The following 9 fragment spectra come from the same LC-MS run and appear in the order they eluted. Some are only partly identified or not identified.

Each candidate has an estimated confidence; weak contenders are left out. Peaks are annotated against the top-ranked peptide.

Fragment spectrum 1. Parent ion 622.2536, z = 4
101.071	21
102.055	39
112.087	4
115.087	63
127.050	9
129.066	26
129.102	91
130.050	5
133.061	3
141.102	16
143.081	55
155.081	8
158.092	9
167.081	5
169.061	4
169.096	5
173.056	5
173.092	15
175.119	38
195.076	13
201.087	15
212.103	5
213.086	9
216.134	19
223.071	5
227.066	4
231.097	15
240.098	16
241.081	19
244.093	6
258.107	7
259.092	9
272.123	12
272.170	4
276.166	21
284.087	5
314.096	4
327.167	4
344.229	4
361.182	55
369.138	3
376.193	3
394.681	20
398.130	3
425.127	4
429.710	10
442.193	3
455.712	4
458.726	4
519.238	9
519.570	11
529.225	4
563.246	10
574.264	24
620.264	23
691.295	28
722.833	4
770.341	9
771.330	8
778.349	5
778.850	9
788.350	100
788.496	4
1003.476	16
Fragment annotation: y1 (175.119), y3 (361.182), y5 (563.246), y6 (620.264), y7 (691.295), y8 (788.350), y8^2+ (394.681), y9^2+ (458.726), y10 (1003.476), b2 (143.081), b3 (272.123), b5 (529.225), y1-17 (158.092), y8-18 (770.341), y8-17 (771.330), y14-98^2+ (722.833), a2 (115.087), int. AG (129.066), int. PA-28 (141.102), int. PA (169.096), int. GD (173.056), int. AE-28 (173.092), int. AE (201.087), int. KS (216.134), int. EE-28 (231.097), int. EQ-18 (240.098), int. EE-18 (241.081), int. DQ (244.093), int. EQ (258.107), int. EE (259.092), int. KSK (344.229), imm. Q (101.071), imm. E (102.055), imm. R-17 (112.087)
Match: AAEEQGDDQDS(+79.97)EKSKPAGSDGER [probable, 95%]
Theoretical neutral mass: 2484.9878 Da | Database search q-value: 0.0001 | Species: Homo sapiens | Measured neutral mass: 2484.985 Da

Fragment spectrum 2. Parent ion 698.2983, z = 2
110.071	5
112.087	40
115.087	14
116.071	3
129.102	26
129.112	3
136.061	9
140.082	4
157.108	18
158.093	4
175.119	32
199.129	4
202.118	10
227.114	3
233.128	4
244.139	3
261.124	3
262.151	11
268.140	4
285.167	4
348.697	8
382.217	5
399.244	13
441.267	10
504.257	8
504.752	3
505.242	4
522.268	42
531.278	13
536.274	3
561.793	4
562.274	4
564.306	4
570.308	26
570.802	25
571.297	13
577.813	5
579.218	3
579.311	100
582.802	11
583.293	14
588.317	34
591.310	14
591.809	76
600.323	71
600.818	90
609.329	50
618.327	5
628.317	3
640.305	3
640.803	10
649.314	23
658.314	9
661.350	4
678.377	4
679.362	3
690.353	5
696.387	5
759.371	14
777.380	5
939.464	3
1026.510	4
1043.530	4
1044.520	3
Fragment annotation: y1 (175.119), y2 (262.151), y4 (522.268), b2 (285.167), b3 (441.267), y1-18 (157.108), y1-17 (158.093), y2-18 (244.139), y4-18 (504.257), y4-17 (505.242), y6-98 (690.353), b2-17 (268.140), a1 (129.112), prec-98^2+ (649.314), imm. R-17 (112.087)
Match: RQRS(+79.97)VS(+79.97)PYSR [probable, 95%]
Theoretical neutral mass: 1394.5857 Da | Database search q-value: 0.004 | Species: Homo sapiens | Measured neutral mass: 1394.582 Da

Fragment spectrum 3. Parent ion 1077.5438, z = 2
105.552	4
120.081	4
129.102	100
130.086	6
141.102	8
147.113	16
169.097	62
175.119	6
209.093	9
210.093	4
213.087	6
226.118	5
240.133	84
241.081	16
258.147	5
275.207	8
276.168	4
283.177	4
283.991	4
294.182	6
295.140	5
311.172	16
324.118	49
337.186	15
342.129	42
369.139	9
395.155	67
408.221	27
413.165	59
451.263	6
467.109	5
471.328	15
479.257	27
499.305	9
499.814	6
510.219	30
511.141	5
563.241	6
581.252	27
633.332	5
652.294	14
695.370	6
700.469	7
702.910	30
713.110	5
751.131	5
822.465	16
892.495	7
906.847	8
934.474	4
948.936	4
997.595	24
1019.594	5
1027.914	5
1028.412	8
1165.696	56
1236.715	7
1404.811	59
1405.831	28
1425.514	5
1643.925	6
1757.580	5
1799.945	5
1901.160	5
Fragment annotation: y1 (147.113), y2 (275.207), y4 (471.328), y6 (700.469), y9 (997.595), y11 (1165.696), y12 (1236.715), y14 (1404.811), y14^2+ (702.910), y17 (1643.925), y17^2+ (822.465), b4 (511.141), y1-18 (129.102), y1-17 (130.086), b2-98 (241.081), b3-98 (342.129), b4-98 (413.165), b5-98 (510.219), b6-98 (581.252), b7-98 (652.294), int. APA (240.133), int. APAA (311.172), int. PAAP (337.186), int. PAAPA (408.221), int. PAAPAA (479.257)
Match: (+42.01)-S(+79.97)ETAPAAPAAPAPAEKTPVKK [likely, 75%]; else (+42.01)-SET(+79.97)APAAPAAPAPAEKTPVKK [unlikely, 25%]
Species: Homo sapiens | Measured neutral mass: 2153.073 Da

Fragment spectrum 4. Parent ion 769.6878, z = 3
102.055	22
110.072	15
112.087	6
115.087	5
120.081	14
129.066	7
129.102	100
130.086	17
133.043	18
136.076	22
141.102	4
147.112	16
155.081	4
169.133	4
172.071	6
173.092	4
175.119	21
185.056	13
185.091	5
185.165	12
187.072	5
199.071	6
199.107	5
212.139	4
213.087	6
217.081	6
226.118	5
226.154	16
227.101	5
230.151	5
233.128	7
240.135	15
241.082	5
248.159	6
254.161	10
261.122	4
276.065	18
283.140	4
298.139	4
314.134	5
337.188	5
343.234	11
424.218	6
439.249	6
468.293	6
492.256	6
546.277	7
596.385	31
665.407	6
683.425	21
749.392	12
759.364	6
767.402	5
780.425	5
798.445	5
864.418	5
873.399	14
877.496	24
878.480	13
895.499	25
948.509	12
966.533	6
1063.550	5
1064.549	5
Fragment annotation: y1 (147.112), y3 (343.234), y5 (596.385), b2 (226.154), b7 (759.364), b8 (873.399), y1-18 (129.102), y1-17 (130.086), y6-98 (665.407), y7-98 (780.425), y8-98^2+ (439.249), y10-98 (1063.550), b3-18 (337.188), b4-18 (424.218), int. PES (314.134), imm. E (102.055), imm. R-17 (112.087), imm. C(cam) (133.043), imm. Y (136.076), y10-98 isotope (1064.549)
Match: KPESPYGNLC(+57.02)DAPDS(+79.97)PRPVK [possible, 60%]; else KPES(+79.97)PYGNLC(+57.02)DAPDSPRPVK [unlikely, 35%]
Species: Homo sapiens | Measured neutral mass: 2306.042 Da

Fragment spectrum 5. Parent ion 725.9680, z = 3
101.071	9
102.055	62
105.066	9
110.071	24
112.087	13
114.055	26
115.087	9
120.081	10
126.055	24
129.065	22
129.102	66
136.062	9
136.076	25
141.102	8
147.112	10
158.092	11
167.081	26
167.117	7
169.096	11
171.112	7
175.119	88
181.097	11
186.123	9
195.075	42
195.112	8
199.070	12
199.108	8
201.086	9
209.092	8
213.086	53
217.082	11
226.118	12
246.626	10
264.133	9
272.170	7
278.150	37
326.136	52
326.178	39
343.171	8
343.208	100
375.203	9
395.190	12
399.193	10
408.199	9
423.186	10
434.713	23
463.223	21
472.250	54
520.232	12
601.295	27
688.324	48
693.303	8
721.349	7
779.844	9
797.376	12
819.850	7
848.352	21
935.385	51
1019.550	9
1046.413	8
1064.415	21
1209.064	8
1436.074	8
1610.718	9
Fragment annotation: y1 (175.119), y3 (343.208), y4 (472.250), y5 (601.295), y6 (688.324), y7 (848.352), y8 (935.385), y15^2+ (779.844), b1 (114.055), y1-17 (158.092), y3-17 (326.178), y9-18 (1046.413), y16-17^2+ (819.850), b3-98 (326.136), b4-98 (423.186), prec-98^3+ (693.303), int. AG-28 (101.071), int. AG (129.065), int. PA-28 (141.102), int. PP-28 (167.117), int. PA (169.096), int. PT-28 (171.112), int. PT-18 (181.097), int. PP (195.112), int. ES-18 (199.070), int. PT (199.108), int. AE (201.086), int. ES (217.082), imm. E (102.055), imm. R-17 (112.087)
Match: (+42.01)-AET(+79.97)PPPPTAGAESC(+57.02)SEEPAR [confident, 98%]
Theoretical neutral mass: 2174.8827 Da | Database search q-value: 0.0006 | Species: Homo sapiens | Measured neutral mass: 2174.882 Da

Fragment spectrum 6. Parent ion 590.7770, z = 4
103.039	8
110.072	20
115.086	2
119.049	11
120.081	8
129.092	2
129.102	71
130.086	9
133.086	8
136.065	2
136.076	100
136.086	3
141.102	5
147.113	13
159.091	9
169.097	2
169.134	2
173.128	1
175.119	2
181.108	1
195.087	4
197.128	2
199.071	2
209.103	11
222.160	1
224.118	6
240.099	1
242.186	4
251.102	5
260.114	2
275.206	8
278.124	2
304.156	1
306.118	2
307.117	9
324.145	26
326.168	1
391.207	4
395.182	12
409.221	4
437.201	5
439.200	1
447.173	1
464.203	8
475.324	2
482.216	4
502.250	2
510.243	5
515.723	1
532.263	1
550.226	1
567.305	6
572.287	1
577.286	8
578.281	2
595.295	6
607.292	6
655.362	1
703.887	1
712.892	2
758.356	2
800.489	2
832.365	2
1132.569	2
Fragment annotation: y1 (147.113), y2 (275.206), y4 (475.324), y7 (800.489), b2 (324.145), b3 (395.182), b4 (482.216), b5 (595.295), b6 (758.356), y1-18 (129.102), y1-17 (130.086), b4-18 (464.203), b5-18 (577.286), a5 (567.305), int. PA-28 (141.102), int. PA (169.097), int. PV-28 (169.134), int. HA-28 (181.108), int. PV (197.128), int. HA (209.103), int. LK (242.186), int. PVE (326.168), int. HASL (409.221), imm. H (110.072), imm. Y (136.076), imm. W (159.091)
Match: WHASLYPASGRS(+79.97)S(+79.97)PVESLKK [unlikely, 35%]; else WHASLYPAS(+79.97)GRSS(+79.97)PVESLKK [unlikely, 35%]; else WHASLYPAS(+79.97)GRS(+79.97)SPVESLKK [unlikely, 10%]; else WHASLY(+79.97)PASGRSS(+79.97)PVESLKK [unlikely, 5%]; else something else [unlikely, 15%]
Species: Homo sapiens | Measured neutral mass: 2359.079 Da

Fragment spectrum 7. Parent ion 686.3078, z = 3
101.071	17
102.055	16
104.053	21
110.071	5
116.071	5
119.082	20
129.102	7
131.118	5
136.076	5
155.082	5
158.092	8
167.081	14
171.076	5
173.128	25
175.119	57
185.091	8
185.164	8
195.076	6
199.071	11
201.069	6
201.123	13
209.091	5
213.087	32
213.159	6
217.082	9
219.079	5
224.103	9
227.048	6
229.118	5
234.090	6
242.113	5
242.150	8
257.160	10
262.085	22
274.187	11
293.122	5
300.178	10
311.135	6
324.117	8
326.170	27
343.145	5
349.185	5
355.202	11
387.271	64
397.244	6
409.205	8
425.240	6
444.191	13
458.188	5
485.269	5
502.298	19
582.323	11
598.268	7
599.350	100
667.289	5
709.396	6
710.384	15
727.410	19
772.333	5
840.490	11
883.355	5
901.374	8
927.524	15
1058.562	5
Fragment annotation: y1 (175.119), y2 (274.187), y3 (387.271), y4 (502.298), y5 (599.350), y5^2+ (300.178), y6 (727.410), y7 (840.490), y8 (927.524), y9 (1058.562), b2 (262.085), y1-17 (158.092), y2-17 (257.160), y4-17 (485.269), y5-17 (582.323), y6-18 (709.396), y6-17 (710.384), y6-18^2+ (355.202), b4-98 (444.191), b6-98 (598.268), b8-98 (772.333), b9-98 (901.374), a2 (234.090), int. PG (155.082), int. SL-28 (173.128), int. PD-28 (185.091), int. LV-28 (185.164), int. SE-18 (199.071), int. MS-18 (201.069), int. SL (201.123), int. PD (213.087), int. LV (213.159), int. SE (217.082), int. MS (219.079), int. PGS-18 (224.103), int. DL (229.118), int. PGS (242.113), int. LQ (242.150), int. PDL (326.170), int. PDLV (425.240), int. PGSSE (458.188), imm. Q (101.071), imm. E (102.055), imm. M (104.053)
Match: TC(+57.02)LS(+79.97)PGSSEMSLQPDLVR [probable, 90%]; else TC(+57.02)LSPGS(+79.97)SEMSLQPDLVR [unlikely, 5%]
Theoretical neutral mass: 2055.9006 Da | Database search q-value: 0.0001 | Species: Homo sapiens | Measured neutral mass: 2055.902 Da

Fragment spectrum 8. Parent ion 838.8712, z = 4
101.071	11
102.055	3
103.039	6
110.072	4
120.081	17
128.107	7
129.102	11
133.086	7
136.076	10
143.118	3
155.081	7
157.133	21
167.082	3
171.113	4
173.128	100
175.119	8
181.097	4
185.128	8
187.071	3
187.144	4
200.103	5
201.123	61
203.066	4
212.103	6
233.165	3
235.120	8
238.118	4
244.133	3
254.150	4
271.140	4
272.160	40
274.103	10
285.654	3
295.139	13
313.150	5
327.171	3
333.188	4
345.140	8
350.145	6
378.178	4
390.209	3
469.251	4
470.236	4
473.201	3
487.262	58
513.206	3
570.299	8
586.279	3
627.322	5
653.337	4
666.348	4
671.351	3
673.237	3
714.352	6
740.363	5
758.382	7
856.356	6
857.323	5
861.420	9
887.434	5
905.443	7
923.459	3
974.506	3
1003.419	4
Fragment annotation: y1 (175.119), y3 (333.188), y4 (390.209), y5 (487.262), y5^2+ (244.133), y8 (856.356), y9 (1003.419), b2 (201.123), b3 (272.160), y5-18 (469.251), y5-17 (470.236), y6-98 (570.299), y6-98^2+ (285.654), y7-98 (671.351), y8-98 (758.382), y9-98 (905.443), b3-18 (254.150), a2 (173.128), int. VA-28 (143.118), int. PG (155.081), int. AI-28 (157.133), int. VA (171.113), int. AI (185.128), int. DA (187.071), int. AQ (200.103), int. SD (203.066), int. PGG (212.103), int. PH (235.120), int. AAQ (271.140), int. SDA (274.103), int. PGGT (313.150), int. SDAA (345.140), int. PHD (350.145), int. PHDY (513.206), int. PHDYC(+57.02) (673.237), imm. Q (101.071), imm. H (110.072), imm. F (120.081), imm. Y (136.076)
Match: TVAISDAAQLPHDYC(+57.02)TT(+79.97)PGGTLFSTT(+79.97)PGGTR [possible, 40%]; else TVAIS(+79.97)DAAQLPHDYC(+57.02)TTPGGTLFSTT(+79.97)PGGTR [unlikely, 25%]; else TVAISDAAQLPHDYC(+57.02)T(+79.97)TPGGTLFSTT(+79.97)PGGTR [unlikely, 10%]; else something else [unlikely, 25%]
Measured neutral mass: 3351.456 Da

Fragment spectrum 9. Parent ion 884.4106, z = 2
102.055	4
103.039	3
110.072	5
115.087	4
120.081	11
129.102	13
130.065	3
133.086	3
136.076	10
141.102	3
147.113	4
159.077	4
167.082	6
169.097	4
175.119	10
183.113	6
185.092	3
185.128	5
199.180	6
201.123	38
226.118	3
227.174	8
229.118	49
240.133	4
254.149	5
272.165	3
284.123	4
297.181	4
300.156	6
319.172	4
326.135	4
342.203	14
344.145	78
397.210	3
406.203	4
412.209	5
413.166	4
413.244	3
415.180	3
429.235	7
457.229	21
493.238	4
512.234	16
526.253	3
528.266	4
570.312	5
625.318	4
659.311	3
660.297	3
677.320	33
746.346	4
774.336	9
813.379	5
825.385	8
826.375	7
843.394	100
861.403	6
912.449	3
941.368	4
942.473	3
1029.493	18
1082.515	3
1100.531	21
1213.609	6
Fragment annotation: y1 (175.119), y3 (319.172), y4 (406.203), y5 (493.238), y7 (677.320), y9 (941.368), b2 (229.118), b3 (344.145), b4 (457.229), b5 (570.312), y7-18 (659.311), y7-17 (660.297), y8-98 (746.346), y9-98 (843.394), y11-98 (1029.493), y12-98 (1100.531), y13-98 (1213.609), b3-18 (326.135), a2 (201.123), a4 (429.235), int. AS (159.077), int. PS-18 (167.082), int. PS (185.092), int. LA (185.128), int. LL-28 (199.180), int. LL (227.174), int. LDL (342.203)
Match: DLDLLASVPS(+79.97)PSSSGSR [probable, 90%]; else DLDLLAS(+79.97)VPSPSSSGSR [unlikely, 5%]
Theoretical neutral mass: 1766.8088 Da | Species: Homo sapiens | Measured neutral mass: 1766.807 Da

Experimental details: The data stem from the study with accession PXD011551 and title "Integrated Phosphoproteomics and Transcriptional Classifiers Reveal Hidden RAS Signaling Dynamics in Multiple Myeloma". Sample: Homo sapiens. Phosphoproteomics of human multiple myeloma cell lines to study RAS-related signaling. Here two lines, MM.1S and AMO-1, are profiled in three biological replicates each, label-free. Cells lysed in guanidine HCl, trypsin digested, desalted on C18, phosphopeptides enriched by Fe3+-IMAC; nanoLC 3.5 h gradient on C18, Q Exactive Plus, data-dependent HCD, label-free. Sample details: health: multiple myeloma; strain: MM.1S; extract: phosphopeptide enrichment (Fe3+-IMAC). enzyme=trypsin. Fragmentation by HCD; spectra measured on Q Exactive Plus.